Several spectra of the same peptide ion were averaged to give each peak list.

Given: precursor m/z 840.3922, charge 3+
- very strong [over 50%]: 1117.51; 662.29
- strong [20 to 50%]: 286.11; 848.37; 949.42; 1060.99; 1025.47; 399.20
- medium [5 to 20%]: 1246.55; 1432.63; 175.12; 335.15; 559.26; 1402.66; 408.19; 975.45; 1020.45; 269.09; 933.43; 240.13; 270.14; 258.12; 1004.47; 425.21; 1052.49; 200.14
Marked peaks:
175.12,y1 +R
335.15,y2 +C(cam)
662.29,y5 +PTE
848.37,y6 +W
949.42,y7 +T
1020.45,y8 +A
1117.51,y9 +P
559.26,y9(2+)
1246.55,y10 +E
1432.63,y11 +W
1025.47,y17(2+)
1060.99,y18(2+) +A
286.11,b3 +NGN
399.20,b4 +L
1402.66,b13
269.09,b3-17
258.12,a3
270.14,int. PAT
Putative peptide: NGNLATASTEKWEPATWPTEC(cam)R
Estimated confidence: 99%
Explained intensity: 88%
Bonds covered: 12 of 21
Protein match: Hydrogenase-1 large chain (hyaB, P0ACD8)
Location: 479-500

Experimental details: Material from Escherichia coli was analysed. Fragmentation used: HCD.